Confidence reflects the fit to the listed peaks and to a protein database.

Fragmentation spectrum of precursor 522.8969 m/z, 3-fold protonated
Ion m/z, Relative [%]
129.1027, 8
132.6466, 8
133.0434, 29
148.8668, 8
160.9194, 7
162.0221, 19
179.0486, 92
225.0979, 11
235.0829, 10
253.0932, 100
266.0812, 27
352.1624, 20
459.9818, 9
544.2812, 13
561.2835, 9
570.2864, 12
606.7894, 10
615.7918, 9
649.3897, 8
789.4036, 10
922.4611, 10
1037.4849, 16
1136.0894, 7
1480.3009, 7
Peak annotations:
- y1 +C(+57.02), 179.0486
- y2 +S, 266.0812
- b2 +DH, 253.0932
- b3 +V, 352.1624
- b11++, 615.7918
- b2-H2O, 235.0829
- b11-H2O++, 606.7894
- a2, 225.0979
- immonium C(cam), 133.0434
Putative peptide: DHVGGTRLFSC(+57.02)ASC(+57.02) (90%)
Elemental formula: C63H99N21O22S2
Precursor mass error: -1.7 ppm
Backbone bonds with an ion: 5 of 13
Organism: Trichoplusia ni

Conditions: This sample is of Trichoplusia ni origin. Conditions of this sample: strain: High Five cells; material: purified recombinant human UBR4/KCMF1/CALM1 complex with copurified insect proteins; extract: HisTrap affinity and size-exclusion purification. The sample was digested using Asp-N. Mass spectrometer: Orbitrap Exploris 480. Fragmentation method: HCD.